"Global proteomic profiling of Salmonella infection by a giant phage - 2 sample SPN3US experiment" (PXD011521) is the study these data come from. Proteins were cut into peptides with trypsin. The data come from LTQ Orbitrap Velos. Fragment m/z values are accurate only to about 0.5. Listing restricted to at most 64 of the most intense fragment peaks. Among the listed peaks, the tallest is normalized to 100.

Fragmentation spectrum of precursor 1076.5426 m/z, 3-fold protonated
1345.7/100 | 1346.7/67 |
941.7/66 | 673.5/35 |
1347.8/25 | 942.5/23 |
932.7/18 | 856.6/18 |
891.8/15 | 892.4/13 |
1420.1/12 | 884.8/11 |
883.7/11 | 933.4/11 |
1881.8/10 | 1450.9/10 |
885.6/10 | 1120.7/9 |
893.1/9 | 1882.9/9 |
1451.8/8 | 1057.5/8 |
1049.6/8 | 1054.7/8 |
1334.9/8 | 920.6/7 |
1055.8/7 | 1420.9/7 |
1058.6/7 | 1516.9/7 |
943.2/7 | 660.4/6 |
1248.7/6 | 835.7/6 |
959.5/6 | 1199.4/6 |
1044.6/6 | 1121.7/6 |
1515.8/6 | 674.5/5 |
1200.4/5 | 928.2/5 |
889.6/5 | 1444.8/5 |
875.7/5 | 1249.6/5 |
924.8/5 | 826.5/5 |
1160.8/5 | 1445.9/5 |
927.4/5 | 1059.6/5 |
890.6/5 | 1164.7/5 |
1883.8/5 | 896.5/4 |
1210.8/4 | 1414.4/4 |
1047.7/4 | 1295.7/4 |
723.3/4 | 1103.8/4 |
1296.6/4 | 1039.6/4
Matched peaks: 1345.7 -> y13, 1346.7 -> y13 M+1, 941.7 -> b17^2+, 673.5 -> y13^2+, 932.7 -> b17-H2O^2+, 856.6 -> b15^2+, 891.8 -> b16^2+, 1420.1 -> b27^2+, 1881.8 -> b17, 1450.9 -> y27^2+, 1120.7 -> y10, 1882.9 -> b17 M+1, 1049.6 -> y9, 1334.9 -> b25^2+, 920.6 -> y8, 660.4 -> y6, 1248.7 -> y12, 1199.4 -> y23^2+, 1121.7 -> y10 M+1, 1515.8 -> y15, 1444.8 -> y14, 1249.6 -> y12 M+1, 1445.9 -> y14 M+1
Top hit: NVIC(+57.02)DIDGVLM(+15.99)HDNVAVPGAAEFLTGILEK picked at isotope +1
Conf.: very likely, 90%
Also possible: -
Mods: carbamidomethylation on C4 and oxidation on M11; Elemental formula: C141H228N36O46S2; Calculated monoisotopic mass: 3225.6050 Da; Share of listed intensity explained: 60%; Backbone bonds with an ion: 12 of 29; Order not shown by the fragments: N1-I3, C4-D7, G8-V15, G19-A20, F23-L24, G26-I27, L28-K30